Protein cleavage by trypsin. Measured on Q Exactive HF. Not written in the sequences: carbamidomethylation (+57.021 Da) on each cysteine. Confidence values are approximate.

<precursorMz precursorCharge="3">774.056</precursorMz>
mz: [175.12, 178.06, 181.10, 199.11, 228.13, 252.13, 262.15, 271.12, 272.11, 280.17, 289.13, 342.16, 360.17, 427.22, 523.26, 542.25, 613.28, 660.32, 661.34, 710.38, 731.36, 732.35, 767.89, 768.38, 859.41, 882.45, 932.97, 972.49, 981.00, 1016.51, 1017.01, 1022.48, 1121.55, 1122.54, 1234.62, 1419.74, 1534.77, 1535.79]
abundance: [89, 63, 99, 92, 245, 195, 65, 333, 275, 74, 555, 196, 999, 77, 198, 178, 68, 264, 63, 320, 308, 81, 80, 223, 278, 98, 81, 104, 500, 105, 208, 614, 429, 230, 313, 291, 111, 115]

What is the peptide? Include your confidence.
CKAPTVEN[Deamidated]GKLVYQAHFNSR [98%]

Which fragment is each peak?
| m/z | ion |
|---|---|
| 175.12 | y1 |
| 181.10 | int(PT-H2O) |
| 199.11 | int(PT) |
| 262.15 | y2 |
| 271.12 | b2-H2O |
| 272.11 | b2-NH3 |
| 289.13 | b2 |
| 342.16 | b3-H2O |
| 360.17 | b3 |
| 427.22 | int(PTVE) |
| 523.26 | y4 |
| 542.25 | int(PTVEN[Deamidated]) |
| 660.32 | y5 |
| 710.38 | y12²⁺ |
| 731.36 | y6 |
| 767.89 | y13²⁺ |
| 768.38 | p-NH3³⁺ |
| 859.41 | y7 |
| 972.49 | y17-NH3²⁺ |
| 981.00 | y17²⁺ |
| 1016.51 | y18²⁺ |
| 1017.01 | y18²⁺ M+1 |
| 1022.48 | y8 |
| 1121.55 | y9 |
| 1234.62 | y10 |
| 1419.74 | y12 |
| 1534.77 | y13 |
| 1535.79 | y13 M+1 |

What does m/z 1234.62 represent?
The identity of the m/z 1234.62 peak is y10: the last 10 residues (LVYQAHFNSR), charge 1+.

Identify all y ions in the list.
y1, y2, y4, y5, y6, y7, y8, y9, y10, y12, y13, y17 and y18.

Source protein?
Sushi, von Willebrand factor type A, EGF and pentraxin domain-containing protein 1 (DPMN_153624, A0A9D4J685), residues 501 to 520.